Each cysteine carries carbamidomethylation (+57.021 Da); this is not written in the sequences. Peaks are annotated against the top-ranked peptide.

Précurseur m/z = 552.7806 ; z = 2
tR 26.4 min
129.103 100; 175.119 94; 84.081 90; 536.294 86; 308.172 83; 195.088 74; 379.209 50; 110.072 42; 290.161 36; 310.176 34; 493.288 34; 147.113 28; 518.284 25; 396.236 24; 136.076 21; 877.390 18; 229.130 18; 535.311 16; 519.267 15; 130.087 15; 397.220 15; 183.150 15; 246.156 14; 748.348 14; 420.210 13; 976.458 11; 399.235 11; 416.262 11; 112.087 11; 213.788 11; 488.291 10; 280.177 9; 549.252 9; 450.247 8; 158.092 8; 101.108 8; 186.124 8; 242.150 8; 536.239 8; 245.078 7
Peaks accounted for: 147.113 is y1, 420.210 is y4, 549.252 is y5, 748.348 is y7, 877.390 is y8, 976.458 is y9, 129.103 is y1-H2O, 130.087 is y1-NH3, 101.108 is a1, 84.081 is K-NH3 immonium
Best hit: KVEAQEGSEK (prob. 90%)
Chemical formula: C45H77N13O19
Precursor mass error: +0.7 ppm
Share of listed intensity explained: 28%
Bond coverage: 6 of 9
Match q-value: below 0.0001
Protein: Small ribosomal subunit protein uS19 (rpsS, P66493)
Location: 18-27
Taxon: Staphylococcus aureus
Measured neutral mass: 1103.547 Da
Residues whose order the peaks leave open: A4-Q5, G7-E9

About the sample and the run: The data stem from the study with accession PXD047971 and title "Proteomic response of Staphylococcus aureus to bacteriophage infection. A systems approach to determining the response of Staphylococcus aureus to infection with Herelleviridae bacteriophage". The sample comes from Staphylococcus aureus. Cells were lysed with lysostaphin and deoxycholate, reduced with TCEP, alkylated with chloroacetamide, precipitated with chloroform-methanol, digested with trypsin and desalted on C18. Analysis was by nanoLC reversed-phase C18 on a Q Exactive HF-X with nano-ESI. Protease used: trypsin.